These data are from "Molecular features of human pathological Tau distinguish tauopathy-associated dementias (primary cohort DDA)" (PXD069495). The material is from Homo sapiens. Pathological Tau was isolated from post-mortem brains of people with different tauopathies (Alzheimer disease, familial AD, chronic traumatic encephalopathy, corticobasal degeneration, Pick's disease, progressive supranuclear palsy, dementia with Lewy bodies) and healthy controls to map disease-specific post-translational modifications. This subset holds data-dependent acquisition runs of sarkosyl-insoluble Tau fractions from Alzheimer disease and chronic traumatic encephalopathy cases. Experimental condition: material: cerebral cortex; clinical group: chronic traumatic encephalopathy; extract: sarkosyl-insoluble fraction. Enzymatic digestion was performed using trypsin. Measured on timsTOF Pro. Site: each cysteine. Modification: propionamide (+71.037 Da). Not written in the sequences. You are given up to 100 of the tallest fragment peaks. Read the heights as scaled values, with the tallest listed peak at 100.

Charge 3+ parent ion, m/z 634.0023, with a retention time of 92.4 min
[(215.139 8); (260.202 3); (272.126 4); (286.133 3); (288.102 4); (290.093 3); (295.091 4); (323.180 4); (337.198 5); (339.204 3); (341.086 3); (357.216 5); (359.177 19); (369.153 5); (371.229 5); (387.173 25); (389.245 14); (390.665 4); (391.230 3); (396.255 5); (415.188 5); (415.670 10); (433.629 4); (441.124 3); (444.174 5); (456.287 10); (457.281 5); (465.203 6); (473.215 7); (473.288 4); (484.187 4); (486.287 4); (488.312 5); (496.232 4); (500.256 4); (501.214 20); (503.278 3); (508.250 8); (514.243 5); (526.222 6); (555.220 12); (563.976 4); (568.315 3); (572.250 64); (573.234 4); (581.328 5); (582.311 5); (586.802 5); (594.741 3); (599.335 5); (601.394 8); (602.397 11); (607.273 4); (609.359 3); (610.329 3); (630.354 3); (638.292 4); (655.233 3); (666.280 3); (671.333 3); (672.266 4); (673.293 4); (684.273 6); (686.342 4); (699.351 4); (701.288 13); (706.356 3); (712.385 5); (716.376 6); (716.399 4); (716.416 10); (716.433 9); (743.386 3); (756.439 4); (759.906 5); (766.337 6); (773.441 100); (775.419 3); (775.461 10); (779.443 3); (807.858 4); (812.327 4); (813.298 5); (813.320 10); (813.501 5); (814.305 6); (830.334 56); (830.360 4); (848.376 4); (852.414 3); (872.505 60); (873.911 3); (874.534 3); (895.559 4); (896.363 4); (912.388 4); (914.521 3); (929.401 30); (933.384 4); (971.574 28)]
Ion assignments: y(3) (389.245) | y(4) (488.312) | y(5) (601.394) | y(6) (716.416) | y(7) (773.441) | y(8) (872.505) | y(9) (971.574) | y(9)^2 (486.287) | b(2) (288.102) | b(3) (387.173) | b(4) (501.214) | b(5) (572.250) | b(6) (701.288) | b(7) (830.334) | b(8) (929.401) | y(3)-H2O (371.229) | b(3)-H2O (369.153) | b(4)-NH3 (484.187) | b(5)-NH3 (555.220) | b(6)-NH3 (684.273) | b(7)-H2O (812.327) | b(7)-NH3 (813.298) | b(8)-NH3 (912.388) | a(3) (359.177) | a(4) (473.215) | a(6) (673.293) | VGD internal (272.126) | NAEE internal (444.174)
Top candidate: (+27.99)-MQVNAEEVVVGDLVEIK
Assignment confidence: 85%
Chemical formula: C82H138N20O29S
Monoisotopic mass: 1898.9659 Da
Precursor mass error: +10.1 ppm
Intensity explained: 61%
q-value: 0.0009
Protein match: Sodium/potassium-transporting ATPase subunit alpha-3 (ATP1A3, P13637)
Position in protein: 168-184
Precursor neutral mass: 1898.985 Da